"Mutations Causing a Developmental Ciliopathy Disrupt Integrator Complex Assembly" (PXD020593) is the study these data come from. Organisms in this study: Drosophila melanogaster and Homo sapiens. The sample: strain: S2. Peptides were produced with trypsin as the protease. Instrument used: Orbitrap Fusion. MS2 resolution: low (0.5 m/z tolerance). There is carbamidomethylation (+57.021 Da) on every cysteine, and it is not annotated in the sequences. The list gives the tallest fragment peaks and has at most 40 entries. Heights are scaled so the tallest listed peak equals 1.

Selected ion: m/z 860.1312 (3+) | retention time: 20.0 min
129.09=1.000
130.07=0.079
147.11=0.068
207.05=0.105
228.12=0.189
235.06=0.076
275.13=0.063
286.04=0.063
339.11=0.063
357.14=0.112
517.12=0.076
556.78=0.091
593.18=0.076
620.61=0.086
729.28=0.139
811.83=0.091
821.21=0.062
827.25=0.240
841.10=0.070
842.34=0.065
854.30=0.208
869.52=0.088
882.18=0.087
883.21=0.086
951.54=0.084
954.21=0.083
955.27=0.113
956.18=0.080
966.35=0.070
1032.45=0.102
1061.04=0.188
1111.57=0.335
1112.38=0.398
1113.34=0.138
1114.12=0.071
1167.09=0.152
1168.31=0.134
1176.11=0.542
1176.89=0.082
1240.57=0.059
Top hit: VKETGYYDILGVKPNATPDELKK
Probability: 0.99
Calculated monoisotopic mass: 2577.3690 Da
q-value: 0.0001
From protein: DnaJ-like-2, isoform A (Droj2, Q9VFV9)
Precursor neutral mass: 2577.372 Da
Order taken from the database: I9-V12, P14-T17, P18-D19, E20-L21
Assignments:
129.09 → y1-H2O
1176.11 → y21²⁺
1112.38 → y10
1111.57 → y20²⁺
827.25 → y22³⁺
854.30 → precursor-H2O³⁺
228.12 → b2
1061.04 → y19²⁺
1167.09 → y21-H2O²⁺
729.28 → y6
1113.34 → y10 iso1
357.14 → b3
1032.45 → y18²⁺
811.83 → y15²⁺
556.78 → y10²⁺
869.52 → y16²⁺
620.61 → b11²⁺ or y11²⁺
517.12 → y4
841.10 → b7
147.11 → y1
339.11 → b3-H2O
275.13 → y2
1240.57 → y11